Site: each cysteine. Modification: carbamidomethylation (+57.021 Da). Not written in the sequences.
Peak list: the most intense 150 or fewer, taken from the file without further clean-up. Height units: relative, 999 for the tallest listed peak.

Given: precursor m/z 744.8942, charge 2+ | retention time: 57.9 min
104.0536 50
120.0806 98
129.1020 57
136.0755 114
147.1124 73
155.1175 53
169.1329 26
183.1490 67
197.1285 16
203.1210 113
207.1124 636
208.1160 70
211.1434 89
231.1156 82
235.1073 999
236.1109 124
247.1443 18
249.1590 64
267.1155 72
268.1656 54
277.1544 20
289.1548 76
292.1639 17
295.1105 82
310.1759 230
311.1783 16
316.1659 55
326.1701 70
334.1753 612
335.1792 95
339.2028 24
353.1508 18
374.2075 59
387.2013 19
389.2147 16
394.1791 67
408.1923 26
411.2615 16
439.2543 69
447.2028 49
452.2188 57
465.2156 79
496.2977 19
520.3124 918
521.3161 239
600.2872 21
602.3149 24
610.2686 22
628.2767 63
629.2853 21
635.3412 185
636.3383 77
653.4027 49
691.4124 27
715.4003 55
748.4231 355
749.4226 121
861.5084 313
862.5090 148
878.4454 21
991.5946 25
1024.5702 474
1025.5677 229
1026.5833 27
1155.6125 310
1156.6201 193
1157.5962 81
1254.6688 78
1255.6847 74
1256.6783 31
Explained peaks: M immonium 104.0536 | F immonium 120.0806 | y1-18 129.1020 | Y immonium 136.0755 | y1 147.1124 | internal-PI-28 183.1490 | internal-VM-28 203.1210 | a2 207.1124 | a2 isotope 208.1160 | internal-PI 211.1434 | internal-VM 231.1156 | b2 235.1073 | b2 isotope 236.1109 | internal-FV 247.1443 | internal-YI-28 249.1590 | internal-MY-28 267.1155 | internal-YI 277.1544 | y2-18 292.1639 | internal-MY 295.1105 | y2 310.1759 | y2 isotope 311.1783 | b3-18 316.1659 | internal-LDP 326.1701 | b3 334.1753 | b3 isotope 335.1792 | internal-PIY 374.2075 | internal-VMY 394.1791 | internal-MYI 408.1923 | internal-ILDP 439.2543 | b4-18 447.2028 | b4 465.2156 | y4 520.3124 | y4 isotope 521.3161 | a5 600.2872 | b5-18 610.2686 | b5 628.2767 | b5 isotope 629.2853 | y5 635.3412 | y6 748.4231 | y6 isotope 749.4226 | y7 861.5084 | y7 isotope 862.5090 | y8 1024.5702 | y8 isotope 1025.5677 | y9 1155.6125 | y9 isotope 1156.6201 | y10 1254.6688
Ranked matches:
1) SFVMYILDPIYK: 0.99
Modified residues: none; Monoisotopic mass: 1487.7734 Da

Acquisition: The protease used was trypsin. Spectra from Q Exactive Plus.